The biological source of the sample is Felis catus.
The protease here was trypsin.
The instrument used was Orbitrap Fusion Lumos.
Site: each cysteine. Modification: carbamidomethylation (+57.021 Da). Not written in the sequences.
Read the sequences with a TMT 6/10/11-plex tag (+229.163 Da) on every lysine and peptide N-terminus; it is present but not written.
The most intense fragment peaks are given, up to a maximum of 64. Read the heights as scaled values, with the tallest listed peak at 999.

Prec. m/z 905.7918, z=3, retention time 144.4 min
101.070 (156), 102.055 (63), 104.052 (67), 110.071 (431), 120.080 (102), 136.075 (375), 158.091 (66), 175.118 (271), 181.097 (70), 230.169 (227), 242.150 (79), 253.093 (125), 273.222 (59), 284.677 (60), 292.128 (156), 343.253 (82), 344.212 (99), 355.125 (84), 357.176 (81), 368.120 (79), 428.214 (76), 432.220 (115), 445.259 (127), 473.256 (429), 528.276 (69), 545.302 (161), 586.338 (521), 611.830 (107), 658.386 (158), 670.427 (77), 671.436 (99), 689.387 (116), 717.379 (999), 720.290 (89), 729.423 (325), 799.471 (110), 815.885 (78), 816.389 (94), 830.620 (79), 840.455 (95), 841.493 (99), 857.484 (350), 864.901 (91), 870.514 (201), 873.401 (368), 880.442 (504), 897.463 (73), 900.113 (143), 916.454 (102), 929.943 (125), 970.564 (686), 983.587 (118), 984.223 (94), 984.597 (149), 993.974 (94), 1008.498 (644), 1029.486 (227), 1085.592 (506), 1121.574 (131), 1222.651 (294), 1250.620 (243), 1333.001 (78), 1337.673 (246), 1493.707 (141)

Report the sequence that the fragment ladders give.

Neutral mass 2714.354 Da (precursor m/z 905.7918, 3+).

y ions: C-terminus first, starting mass water plus a proton (19.018):
y1 175.118: +156.100 = R
y3 432.220: +257.102 = tentatively A + W, or C(+57.02) + P, or E + Q, order unknown
y4 545.302: +113.082 = L/I
y5 658.386: +113.084 = L/I
y6 729.423: +71.037 = A
y7 857.484: +128.061 = Q
y8 970.564: +113.080 = L/I
y9 1085.592: +115.028 = D
y10 1222.651: +137.059 = H
y11 1337.673: +115.022 = D
Interval from the last y ion to the full peptide (MH+): 1377.69 = an unassigned stretch

Take a proton (1.007) as the start and read the b series from the N-terminus:
b1 344.212: +343.205 = N with the terminal +229.16
b2 473.256: +129.044 = E
b3 586.338: +113.082 = L/I
b4 717.379: +131.041 = M
b5 880.442: +163.063 = Y
b6 1008.498: +128.056 = Q
b7 1121.574: +113.076 = L/I
b8 1250.620: +129.046 = E
b10 1493.707: +243.087 = tentatively D + Q, or E + N, or G + W, order unknown

The complement of y 1337.673 lies 128.08 from b 1250.620: Q

Together the steps give NELMYQLEQDHDLQALL{257.102}R, with each open stretch written as its mass. Leu and Ile weigh the same, so both are written L.

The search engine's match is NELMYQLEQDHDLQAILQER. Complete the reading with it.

QE weighs 257.101, for the gap of 257.102.
Total: 2714.354 Da calculated, 2714.354 Da from the precursor.

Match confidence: 99%
Matched peaks: {"Q immonium": 101.070, "E immonium": 102.055, "M immonium": 104.052, "H immonium": 110.071, "Y immonium": 136.075, "y1-17": 158.091, "y1": 175.118, "whole tag": 230.169, "internal-QL": 242.150, "internal-DH": 253.093, "internal-YQ": 292.128, "b1": 344.212, "internal-DLQ": 357.176, "internal-DHD": 368.120, "internal-DLQA": 428.214, "y3": 432.220, "a2": 445.259, "b2": 473.256, "y4-17": 528.276, "y4": 545.302, "b3": 586.338, "y10^2": 611.830, "y5": 658.386, "a4": 689.387, "b4": 717.379, "y6": 729.423, "b11^2": 815.885, "b11^2 isotope": 816.389, "y7-17": 840.455, "y7": 857.484, "b12^2": 873.401, "b5": 880.442, "p-17^3": 900.113, "b13^2": 929.943, "y8": 970.564, "b14^2": 993.974, "b6": 1008.498, "b15^2": 1029.486, "y9": 1085.592, "b7": 1121.574, "y10": 1222.651, "b8": 1250.620, "y11": 1337.673, "b10": 1493.707}